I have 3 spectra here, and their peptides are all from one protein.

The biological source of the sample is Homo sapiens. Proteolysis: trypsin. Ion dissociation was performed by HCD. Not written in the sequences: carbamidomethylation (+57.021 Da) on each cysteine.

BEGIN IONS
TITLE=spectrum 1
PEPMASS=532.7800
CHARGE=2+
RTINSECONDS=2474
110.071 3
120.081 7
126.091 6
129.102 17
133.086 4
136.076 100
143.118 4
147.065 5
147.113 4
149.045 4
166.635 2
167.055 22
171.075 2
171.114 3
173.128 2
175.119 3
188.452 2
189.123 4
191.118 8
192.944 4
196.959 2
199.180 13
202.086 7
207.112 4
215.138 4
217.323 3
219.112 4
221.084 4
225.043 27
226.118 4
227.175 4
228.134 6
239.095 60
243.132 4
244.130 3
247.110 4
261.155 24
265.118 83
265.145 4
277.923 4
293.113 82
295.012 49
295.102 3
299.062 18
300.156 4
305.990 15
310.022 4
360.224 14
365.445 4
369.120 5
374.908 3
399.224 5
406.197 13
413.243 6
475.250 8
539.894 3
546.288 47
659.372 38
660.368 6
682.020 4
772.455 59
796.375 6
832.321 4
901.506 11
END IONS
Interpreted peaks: 129.102 (y1-H2O) | 136.076 (Y immonium) | 147.113 (y1) | 199.180 (internal-LI-CO) | 215.138 (internal-EL-CO) | 227.175 (internal-LI) | 243.132 (internal-EL) | 244.130 (y2-NH3) | 261.155 (y2) | 265.118 (a2) | 293.113 (b2) | 300.156 (internal-IAD) | 360.224 (y3) | 399.224 (internal-IADV) | 406.197 (b3) | 475.250 (y4) | 546.288 (y5) | 659.372 (y6) | 772.455 (y7) | 901.506 (y8)
Assignment: YELIADVNK
Assignment confidence: 0.90
Other candidates: none

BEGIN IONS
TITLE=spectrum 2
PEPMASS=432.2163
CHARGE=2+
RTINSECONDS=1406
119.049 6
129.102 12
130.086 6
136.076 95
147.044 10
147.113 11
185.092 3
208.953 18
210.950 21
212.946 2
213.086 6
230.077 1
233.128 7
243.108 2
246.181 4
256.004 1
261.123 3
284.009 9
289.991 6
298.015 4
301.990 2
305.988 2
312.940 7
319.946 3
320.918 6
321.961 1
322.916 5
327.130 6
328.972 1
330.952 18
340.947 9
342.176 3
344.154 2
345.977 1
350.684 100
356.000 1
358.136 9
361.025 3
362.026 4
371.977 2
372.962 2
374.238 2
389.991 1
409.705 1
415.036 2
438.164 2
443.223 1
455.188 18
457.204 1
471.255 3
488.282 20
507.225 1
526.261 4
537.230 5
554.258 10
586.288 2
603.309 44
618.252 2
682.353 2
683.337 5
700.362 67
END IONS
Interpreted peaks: 129.102 (y1-H2O) | 130.086 (y1-NH3) | 136.076 (Y immonium) | 147.113 (y1) | 185.092 (internal-PD-CO) | 213.086 (internal-PD) | 230.077 (internal-DN) | 233.128 (a2) | 243.108 (internal-NQ) | 246.181 (y2) | 261.123 (b2) | 327.130 (internal-PDN) | 342.176 (internal-NQV) | 350.684 (y6^2) | 358.136 (b3-H2O) | 374.238 (y3) | 455.188 (internal-PDNQ) | 457.204 (internal-DNQV) | 471.255 (y4-NH3) | 488.282 (y4) | 554.258 (internal-PDNQV) | 586.288 (y5-NH3) | 603.309 (y5) | 618.252 (b5) | 682.353 (y6-H2O) | 683.337 (y6-NH3) | 700.362 (y6)
Assignment: YPDNQVK
Assignment confidence: 0.99
Other candidates: none

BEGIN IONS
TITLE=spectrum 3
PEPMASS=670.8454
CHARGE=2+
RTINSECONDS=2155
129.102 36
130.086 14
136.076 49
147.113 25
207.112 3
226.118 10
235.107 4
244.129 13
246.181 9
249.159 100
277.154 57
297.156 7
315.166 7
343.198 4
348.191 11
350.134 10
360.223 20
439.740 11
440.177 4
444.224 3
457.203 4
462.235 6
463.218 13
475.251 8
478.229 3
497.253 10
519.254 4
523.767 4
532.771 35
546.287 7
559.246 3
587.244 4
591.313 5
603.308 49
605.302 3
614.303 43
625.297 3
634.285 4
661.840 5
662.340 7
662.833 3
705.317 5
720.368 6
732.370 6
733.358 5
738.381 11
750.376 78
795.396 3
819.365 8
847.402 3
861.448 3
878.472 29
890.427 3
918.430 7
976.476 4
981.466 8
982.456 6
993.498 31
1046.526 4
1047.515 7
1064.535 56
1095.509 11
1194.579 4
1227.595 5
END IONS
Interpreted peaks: 129.102 (y1-H2O) | 130.086 (y1-NH3) | 136.076 (Y immonium) | 147.113 (y1) | 207.112 (internal-YA-CO) | 235.107 (internal-YA) | 244.129 (internal-DK) | 246.181 (y2) | 249.159 (a2) | 277.154 (b2) | 315.166 (internal-ADK) | 343.198 (y3-NH3) | 348.191 (b3) | 350.134 (internal-YAD) | 360.223 (y3) | 439.740 (y8^2) | 462.235 (internal-ADKF) | 463.218 (b4) | 475.251 (y4) | 478.229 (internal-YADK) | 497.253 (y9^2) | 523.767 (y10-H2O^2) | 532.771 (y10^2) | 546.287 (y5) | 591.313 (b5) | 603.308 (y6) | 605.302 (y11-H2O^2) | 614.303 (y11^2) | 661.840 (precursor-H2O^2) | 662.340 (precursor-H2O^2+i) | 720.368 (b6-H2O) | 732.370 (y7-H2O) | 738.381 (b6) | 750.376 (y7) | 795.396 (b7) | 861.448 (y8-NH3) | 878.472 (y8) | 976.476 (y9-NH3) | 981.466 (b9) | 993.498 (y9) | 1046.526 (y10-H2O) | 1047.515 (y10-NH3) | 1064.535 (y10) | 1095.509 (b10) | 1194.579 (b11) | 1227.595 (y11)
Assignment: LYADKFGADNVK
Assignment confidence: 0.99
Other candidates: none

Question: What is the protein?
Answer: Dedicator of cytokinesis protein 10 (DOCK10, Q96BY6).